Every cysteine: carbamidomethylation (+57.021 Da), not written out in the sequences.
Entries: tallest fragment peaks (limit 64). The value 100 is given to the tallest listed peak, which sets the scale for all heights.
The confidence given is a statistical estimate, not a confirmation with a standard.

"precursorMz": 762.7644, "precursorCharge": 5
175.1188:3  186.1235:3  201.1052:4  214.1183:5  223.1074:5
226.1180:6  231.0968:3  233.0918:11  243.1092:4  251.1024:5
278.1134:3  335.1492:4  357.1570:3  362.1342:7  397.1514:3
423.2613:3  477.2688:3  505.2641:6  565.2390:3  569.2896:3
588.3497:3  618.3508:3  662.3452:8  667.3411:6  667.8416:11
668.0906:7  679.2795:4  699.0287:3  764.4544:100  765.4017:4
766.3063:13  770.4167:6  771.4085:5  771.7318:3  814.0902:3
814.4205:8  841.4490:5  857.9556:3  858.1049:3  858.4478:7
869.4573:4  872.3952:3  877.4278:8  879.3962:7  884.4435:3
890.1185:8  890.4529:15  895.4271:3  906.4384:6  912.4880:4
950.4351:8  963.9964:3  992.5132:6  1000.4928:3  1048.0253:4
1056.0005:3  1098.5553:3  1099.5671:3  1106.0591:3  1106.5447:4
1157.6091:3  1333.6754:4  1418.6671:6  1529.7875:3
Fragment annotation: 175.1188 -> y1, 335.1492 -> y2, 565.2390 -> y4, 679.2795 -> y5, 766.3063 -> y6, 879.3962 -> y7, 950.4351 -> y8, 1418.6671 -> y14, 895.4271 -> y18++, 1056.0005 -> y21++, 877.4278 -> y26+++, 906.4384 -> y27+++, 214.1183 -> b2, 186.1235 -> a2
Shortlist:
1. VNQGYGMTELSPVSHVSPHGEGKPGASGVAISNTECR 90%
Modifications: only the fixed ones; Molecular formula: C159H253N49O56S2; Calculated monoisotopic mass: 3808.7897 Da; Mass error: -1.1 ppm; Explained intensity: 18%; Backbone bonds with an ion: 13 of 36; Protein: 4-coumarate:CoA ligase (fadD, Q5LVA1); Taxon: Ruegeria pomeroyi
Probable co-eluting peptide: YSEPMGATVQGPDGKPVPVHMGSHGIGVSR (4+, m/z 762.62): 251.1024 -> b2, 588.3497 -> y6, 869.4573 -> y9, 1000.4928 -> y10, 1333.6754 -> y13

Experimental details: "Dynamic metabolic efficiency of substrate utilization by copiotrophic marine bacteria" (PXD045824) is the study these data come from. Species listed for the study: Alteromonas macleodii and Ruegeria pomeroyi DSS-3. The sample: strain: DSS-3; material: cells; medium: acetate. Proteins were digested with trypsin. Spectrometer: Orbitrap Fusion.